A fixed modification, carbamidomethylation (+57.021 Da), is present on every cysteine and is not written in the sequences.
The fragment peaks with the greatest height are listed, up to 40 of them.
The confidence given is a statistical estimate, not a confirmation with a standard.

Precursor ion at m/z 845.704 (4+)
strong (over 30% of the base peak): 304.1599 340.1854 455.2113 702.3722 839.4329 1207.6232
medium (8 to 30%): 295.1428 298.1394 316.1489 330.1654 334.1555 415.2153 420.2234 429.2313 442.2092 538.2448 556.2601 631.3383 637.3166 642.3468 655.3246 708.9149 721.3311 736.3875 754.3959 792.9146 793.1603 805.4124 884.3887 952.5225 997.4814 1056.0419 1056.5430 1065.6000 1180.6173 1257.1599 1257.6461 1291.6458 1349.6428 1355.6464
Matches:
1. LVPELDTVVPLESSKAYNMLDIIHAVIDER	90%
Monoisotopic mass: 3378.7745 Da | Intensity explained: 69% | Organism: Mus musculus | Order not fixed by the main ion series: L1-V2, P3-V8, P10-L20, V26-D28, E29-R30
Labelled peaks:
mz,ion
298.1394,internal DTV-H2O
304.1599,y2
316.1489,internal DTV
330.1654,internal LDT
340.1854,internal PEL
415.2153,internal DTVV
420.2234,y7 2+
429.2313,internal LDTV
455.2113,internal PELD
556.2601,internal PELDT
631.3383,y5
642.3468,internal PLESSK
655.3246,internal PELDTV
702.3722,y6
805.4124,y21 3+
839.4329,y7
952.5225,y8
1056.5430,y28 3+
1065.6000,y9
1180.6173,y10
1207.6232,y21 2+
1257.1599,y22 2+

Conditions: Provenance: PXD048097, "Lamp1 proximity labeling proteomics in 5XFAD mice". Sample source (organism): Mus musculus. Sample conditions: treatment: proximity labeling with Lamp1 bait. Proteins were digested with trypsin. Spectra were recorded on Q Exactive using HCD fragmentation.